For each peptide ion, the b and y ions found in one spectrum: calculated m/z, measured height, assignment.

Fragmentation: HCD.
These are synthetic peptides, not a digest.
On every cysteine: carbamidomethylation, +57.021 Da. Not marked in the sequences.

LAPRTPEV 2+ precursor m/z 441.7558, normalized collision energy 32
118.086;14 [y1]
185.128;16 [b2]
344.182;5 [y3]
349.695;13 [y6^2]
445.229;2 [y4]
539.330;1 [b5]
601.330;4 [y5]
698.383;100 [y6]
765.425;6 [b7]
769.420;11 [y7]

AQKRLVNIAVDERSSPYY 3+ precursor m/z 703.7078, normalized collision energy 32
182.081;92 [y1]
200.103;18 [b2]
345.145;14 [y2]
348.729;6 [b6^2]
405.751;20 [b7^2]
442.197;30 [y3]
462.293;35 [b8^2]
497.811;41 [b9^2]
529.229;2 [y4]
547.346;8 [b10^2]
597.383;7 [b5]
604.859;9 [b11^2]
696.452;18 [b6]
747.431;6 [b13^2]
772.362;8 [y6]
790.947;7 [b14^2]
810.494;32 [b7]
834.463;100 [b15^2]
882.989;4 [b16^2]
891.463;3 [y15^2]
901.405;46 [y7]
923.578;10 [b8]
955.510;12 [y16^2]
964.521;63 [b17^2]
994.616;16 [b9]
1016.432;59 [y8]
1115.500;64 [y9]
1186.537;43 [y10]
1208.711;15 [b11]
1299.622;5 [y11]
1337.754;2 [b12]
1413.664;2 [y12]

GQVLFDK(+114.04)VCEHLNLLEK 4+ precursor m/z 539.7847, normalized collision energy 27
147.113;8 [y1]
186.087;70 [b2]
276.155;6 [y2]
285.156;20 [b3]
389.239;3 [y3]
398.240;4 [b4]
418.889;1 [y10^3]
433.758;5 [y7^2]
498.280;3 [y8^2]
499.601;11 [y11^3]
502.324;3 [y4]
537.943;15 [y12^3]
545.308;1 [b5]
578.295;38 [y9^2]
581.290;3 [b9^2]
586.966;79 [y13^3]
616.366;6 [y5]
624.661;78 [y14^3]
627.829;39 [y10^2]
657.684;52 [y15^3]
660.335;1 [b6]
700.370;1 [y16^3]
729.451;5 [y6]
748.898;19 [y11^2]
806.412;56 [y12^2]
827.904;1 [b13^2]
866.509;4 [y7]
879.946;100 [y13^2]
884.446;2 [b14^2]
902.473;1 [b7]
936.488;11 [y14^2]
995.552;2 [y8]
1155.583;3 [y9]
1254.651;1 [y10]

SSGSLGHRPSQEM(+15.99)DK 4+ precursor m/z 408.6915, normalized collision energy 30
147.113;15 [y1]
175.071;14 [b2]
232.093;10 [b3]
262.140;6 [y2]
381.845;2 [y9^3]
400.852;15 [y10^3]
409.175;8 [y3]
432.209;2 [b5]
438.547;15 [y11^3]
440.225;6 [b9^2]
467.558;9 [y12^3]
486.565;20 [y13^3]
503.735;10 [y8^2]
515.576;14 [y14^3]
572.264;22 [y9^2]
600.775;100 [y10^2]
657.317;19 [y11^2]
700.833;13 [y12^2]
729.344;5 [y13^2]
850.361;9 [y7]

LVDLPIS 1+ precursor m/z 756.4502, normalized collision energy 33
213.160;16 [b2]
219.134;5 [y2]
316.187;81 [y3]
328.187;100 [b3]
429.271;6 [y4]
441.271;5 [b4]
538.324;10 [b5]

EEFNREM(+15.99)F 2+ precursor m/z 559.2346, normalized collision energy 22
166.086;63 [y1]
259.092;53 [b2]
313.122;45 [y2]
403.177;3 [b6^2]
406.161;5 [b3]
430.192;59 [y6^2]
442.164;17 [y3]
476.695;28 [b7^2]
494.713;5 [y7^2]
520.204;1 [b4]
598.265;40 [y4]
676.305;11 [b5]
712.308;71 [y5]
805.348;15 [b6]
859.377;100 [y6]
952.383;9 [b7]
988.419;4 [y7]